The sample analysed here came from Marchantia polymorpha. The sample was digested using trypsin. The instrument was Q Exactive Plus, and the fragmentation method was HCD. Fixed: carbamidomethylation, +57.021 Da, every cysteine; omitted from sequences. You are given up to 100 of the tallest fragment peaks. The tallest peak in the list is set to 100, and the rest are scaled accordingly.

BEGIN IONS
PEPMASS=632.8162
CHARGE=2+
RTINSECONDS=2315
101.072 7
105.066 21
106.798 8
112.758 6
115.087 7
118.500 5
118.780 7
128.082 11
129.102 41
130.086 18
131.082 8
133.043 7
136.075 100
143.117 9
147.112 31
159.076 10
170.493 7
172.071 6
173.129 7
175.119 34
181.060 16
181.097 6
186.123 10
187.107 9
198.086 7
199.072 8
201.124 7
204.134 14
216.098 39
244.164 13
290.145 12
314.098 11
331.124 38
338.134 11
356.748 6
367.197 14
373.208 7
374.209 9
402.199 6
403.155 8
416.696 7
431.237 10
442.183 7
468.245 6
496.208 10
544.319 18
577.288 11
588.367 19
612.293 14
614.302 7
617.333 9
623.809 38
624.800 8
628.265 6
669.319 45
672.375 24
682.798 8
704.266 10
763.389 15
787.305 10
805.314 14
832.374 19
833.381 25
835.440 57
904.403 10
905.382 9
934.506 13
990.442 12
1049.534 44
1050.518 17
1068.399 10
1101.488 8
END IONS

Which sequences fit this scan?
SQDVYQLQQR, probability 99%

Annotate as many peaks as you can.
101.07 [immonium Q], 136.08 [immonium Y], 175.12 [y1], 198.09 [b2-18], 199.07 [b2-17], 216.10 [b2], 314.10 [b3-17], 331.12 [b3], 431.24 [y3], 544.32 [y4], 623.81 [p-18^2], 672.38 [y5], 835.44 [y6], 934.51 [y7], 1049.53 [y8]
Apparently also in the isolation window: KDEEDSTVSAYGGSTYGK (3+, m/z 631.95): 147.11 [y1], 204.13 [y2], 367.20 [y3], 468.25 [y4], 669.32 [y7], 805.31 [b7]